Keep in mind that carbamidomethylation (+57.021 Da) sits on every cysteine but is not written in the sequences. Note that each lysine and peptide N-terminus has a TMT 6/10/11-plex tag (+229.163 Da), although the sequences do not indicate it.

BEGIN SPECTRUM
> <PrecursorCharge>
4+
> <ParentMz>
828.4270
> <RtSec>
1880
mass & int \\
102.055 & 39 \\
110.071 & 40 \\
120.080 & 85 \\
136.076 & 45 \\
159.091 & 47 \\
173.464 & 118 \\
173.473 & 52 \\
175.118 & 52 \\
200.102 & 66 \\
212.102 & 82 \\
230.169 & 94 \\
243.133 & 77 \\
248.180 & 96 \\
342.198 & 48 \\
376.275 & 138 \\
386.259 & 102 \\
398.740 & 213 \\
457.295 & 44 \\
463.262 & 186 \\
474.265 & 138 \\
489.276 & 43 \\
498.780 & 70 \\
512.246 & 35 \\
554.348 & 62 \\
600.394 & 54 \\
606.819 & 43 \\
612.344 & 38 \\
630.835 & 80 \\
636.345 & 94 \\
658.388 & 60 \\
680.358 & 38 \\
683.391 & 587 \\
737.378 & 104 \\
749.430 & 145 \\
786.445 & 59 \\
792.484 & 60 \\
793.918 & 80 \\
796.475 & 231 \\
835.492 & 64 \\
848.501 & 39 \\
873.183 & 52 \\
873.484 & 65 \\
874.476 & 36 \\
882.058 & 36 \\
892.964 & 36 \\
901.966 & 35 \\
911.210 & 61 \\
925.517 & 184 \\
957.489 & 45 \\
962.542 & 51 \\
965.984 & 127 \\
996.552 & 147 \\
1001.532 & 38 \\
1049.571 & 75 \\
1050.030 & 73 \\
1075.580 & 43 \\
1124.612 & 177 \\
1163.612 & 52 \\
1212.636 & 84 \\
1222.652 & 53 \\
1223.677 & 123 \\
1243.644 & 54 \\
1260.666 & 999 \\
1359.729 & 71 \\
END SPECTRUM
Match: LNPLNYMFHNISQEPAPNQSQALPTTR, 99%
Mods: only the fixed ones
Precursor error: +0.7 ppm
Matched intensity: 23%
Backbone bonds with an ion: 15 of 26
From protein: Holocytochrome c-type synthase (CTHT_0046440, G0S9M6)
Location: 97-123
Precursor neutral mass: 3309.679 Da
Order not fixed by the main ion series: L1-N2, L4-M7, S12-E14, P15-A16, P17-N18, A22-L23, P24-T26
Interpreted peaks: immonium E = 102.06, immonium H = 110.07, immonium F = 120.08, immonium Y = 136.08, y1 = 175.12, tag ion = 230.17, b2 = 457.30, y4 = 474.27, b3 = 554.35, y11^2 = 606.82, y6 = 658.39, b9^2 = 680.36, b10^2 = 737.38, y7 = 786.45, b11^2 = 793.92, y8 = 873.48, b14^2 = 965.98, y9 = 1001.53, b16^2 = 1050.03, b7 = 1075.58, y11 = 1212.64, b8 = 1222.65

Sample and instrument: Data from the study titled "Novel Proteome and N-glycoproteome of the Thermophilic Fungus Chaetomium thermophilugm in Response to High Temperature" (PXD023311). Biological source: Thermochaetoides thermophila. Recorded for this sample: strain: CGMCC 3.17990; material: mycelium; medium: CCM medium; time: 3 days growth; temperature: 30, 50 and 55 °C mixed in one TMT set; fraction: 9. Digestion protease: trypsin. Fragmentation was carried out by HCD, with Q Exactive Plus as the instrument.